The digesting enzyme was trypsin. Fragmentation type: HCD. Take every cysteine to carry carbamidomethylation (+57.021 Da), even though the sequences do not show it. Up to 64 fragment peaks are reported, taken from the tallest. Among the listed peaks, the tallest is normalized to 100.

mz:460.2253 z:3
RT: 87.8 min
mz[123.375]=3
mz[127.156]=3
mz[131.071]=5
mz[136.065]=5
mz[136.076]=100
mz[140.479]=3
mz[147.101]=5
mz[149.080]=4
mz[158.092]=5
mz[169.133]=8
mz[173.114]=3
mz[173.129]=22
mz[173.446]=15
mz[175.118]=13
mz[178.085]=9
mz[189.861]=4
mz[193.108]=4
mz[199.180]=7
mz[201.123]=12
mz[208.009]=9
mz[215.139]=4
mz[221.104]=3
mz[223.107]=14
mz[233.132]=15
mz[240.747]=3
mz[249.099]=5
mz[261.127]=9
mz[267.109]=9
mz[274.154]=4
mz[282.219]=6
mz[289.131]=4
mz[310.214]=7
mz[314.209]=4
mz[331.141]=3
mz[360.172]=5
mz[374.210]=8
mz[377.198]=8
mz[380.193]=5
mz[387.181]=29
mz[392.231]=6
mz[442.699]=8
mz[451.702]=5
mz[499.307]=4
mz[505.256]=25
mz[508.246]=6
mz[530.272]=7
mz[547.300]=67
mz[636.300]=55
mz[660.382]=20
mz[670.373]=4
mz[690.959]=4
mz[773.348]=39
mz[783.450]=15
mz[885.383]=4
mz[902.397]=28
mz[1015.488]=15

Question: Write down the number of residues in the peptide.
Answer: A total of 11 residues.

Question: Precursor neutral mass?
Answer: From (m/z − 1.00728) × 3 we get 1377.654 Da.

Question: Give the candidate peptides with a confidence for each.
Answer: YSLLEHMQAMR
How sure: high, 99%

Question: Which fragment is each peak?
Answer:
* 136.076 = Imm-Y
* 636.300 = y5
* 773.348 = y6
* 387.181 = y6 2+
* 902.397 = y7
* 505.256 = y4
* 173.129 = int(SL-CO)
* 1015.488 = y8
* 223.107 = a2
* 175.118 = y1
* 201.123 = int(SL)
* 267.109 = int(EH)
* 442.699 = y7-H2O 2+
* 377.198 = y3
* 508.246 = y8 2+
* 158.092 = y1-NH3
* 451.702 = y7 2+
* 249.099 = int(EH-H2O)
* 360.172 = y3-NH3
* 380.193 = int(LEH)
* 289.131 = y2-NH3
* 885.383 = y7-NH3
* 314.209 = int(SLL)
* 331.141 = int(MQA)